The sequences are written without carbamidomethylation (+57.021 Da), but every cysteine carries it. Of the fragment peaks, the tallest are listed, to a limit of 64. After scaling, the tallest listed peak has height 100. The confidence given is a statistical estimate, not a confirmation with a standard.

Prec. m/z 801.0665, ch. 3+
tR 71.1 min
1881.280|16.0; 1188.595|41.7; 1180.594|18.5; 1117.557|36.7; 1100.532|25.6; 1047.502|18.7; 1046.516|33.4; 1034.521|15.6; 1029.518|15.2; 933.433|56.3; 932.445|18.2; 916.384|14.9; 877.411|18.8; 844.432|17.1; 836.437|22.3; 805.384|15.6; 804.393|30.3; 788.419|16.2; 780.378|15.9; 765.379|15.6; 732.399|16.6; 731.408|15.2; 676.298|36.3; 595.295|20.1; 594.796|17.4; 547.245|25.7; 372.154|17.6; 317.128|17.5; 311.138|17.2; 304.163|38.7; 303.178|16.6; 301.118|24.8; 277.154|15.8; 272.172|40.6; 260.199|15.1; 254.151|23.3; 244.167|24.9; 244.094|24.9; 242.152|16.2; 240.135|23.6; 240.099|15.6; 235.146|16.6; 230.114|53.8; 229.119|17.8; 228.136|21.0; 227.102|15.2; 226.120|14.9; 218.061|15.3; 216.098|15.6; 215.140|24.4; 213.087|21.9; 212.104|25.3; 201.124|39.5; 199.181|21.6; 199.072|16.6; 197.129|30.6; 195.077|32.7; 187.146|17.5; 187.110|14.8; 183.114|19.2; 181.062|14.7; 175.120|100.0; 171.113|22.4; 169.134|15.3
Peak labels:
175.120,y1 +R
304.163,y2 +E
547.245,y4 +NE
676.298,y5 +E
804.393,y6 +K
933.433,y7 +E
1046.516,y8 +L
1117.557,y9 +A
1188.595,y10 +A
594.796,y10++
780.378,y13++ +EEI
844.432,y14++ +K
1029.518,y17++ +EQL
230.114,b2 +TQ
1100.532,b9
212.104,b2-H2O
213.087,b2-NH3
216.098,internal NE-CO
242.152,internal QL
244.094,internal NE
372.154,internal QNE
595.295,y10++ isotope
Peptide candidates:
1. TQNEQLKEEIAALEKENEER (confidence 0.99)
PTMs: none
Elemental formula: C99H165N29O40
Calculated mass: 2400.1769 Da
Error: +0.3 ppm
Bonds covered: 14 of 19
Precursor neutral mass: 2400.178 Da

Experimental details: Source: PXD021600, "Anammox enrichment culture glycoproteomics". The study covers Candidatus Kuenenia stuttgartensis and Candidatus Brocadia sapporoensis. Conditions of this sample: material: enrichment culture biomass. Digestion was done with trypsin. These are HCD spectra acquired on Q Exactive.